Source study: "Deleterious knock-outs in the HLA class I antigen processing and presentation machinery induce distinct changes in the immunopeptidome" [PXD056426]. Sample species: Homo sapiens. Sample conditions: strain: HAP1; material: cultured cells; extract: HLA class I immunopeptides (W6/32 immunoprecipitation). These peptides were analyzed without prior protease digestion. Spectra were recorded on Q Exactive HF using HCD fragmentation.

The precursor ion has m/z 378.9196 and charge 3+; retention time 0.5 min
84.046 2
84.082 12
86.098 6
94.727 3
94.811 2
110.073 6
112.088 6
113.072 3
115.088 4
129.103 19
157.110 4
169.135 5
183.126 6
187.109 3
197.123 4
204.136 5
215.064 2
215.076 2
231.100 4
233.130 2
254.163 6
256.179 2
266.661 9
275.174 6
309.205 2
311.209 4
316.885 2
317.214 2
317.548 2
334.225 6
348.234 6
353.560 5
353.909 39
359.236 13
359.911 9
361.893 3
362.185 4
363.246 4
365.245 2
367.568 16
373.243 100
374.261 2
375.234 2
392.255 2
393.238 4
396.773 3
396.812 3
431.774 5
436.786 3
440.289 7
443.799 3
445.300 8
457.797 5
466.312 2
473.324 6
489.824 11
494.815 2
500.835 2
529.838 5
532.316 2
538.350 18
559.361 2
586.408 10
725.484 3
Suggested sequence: RVHRLLRKG (0.99)
Molecular formula: C49H91N21O10 | Theoretical neutral mass: 1133.7258 Da | Backbone bonds with an ion: 6 of 8 | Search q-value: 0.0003
Fragment ions: 204.136 (y2+) | 473.324 (y4+) | 586.408 (y5+) | 440.289 (y7++) | 489.824 (y8++) | 256.179 (b2+) | 393.238 (b3+) | 197.123 (b3++) | 275.174 (b4++) | 466.312 (b7++) | 187.109 (y2-NH3+) | 725.484 (y6-NH3+) | 363.246 (y6-NH3++) | 431.774 (y7-NH3++) | 532.316 (b4-NH3+) | 266.661 (b4-NH3++) | 457.797 (b7-NH3++) | 365.245 (a3+) | 373.243 (parent-NH3+++) | 84.082 (imm(K-NH3)) | 86.098 (imm(L/I)) | 110.073 (imm(H)) | 112.088 (imm(R-NH3))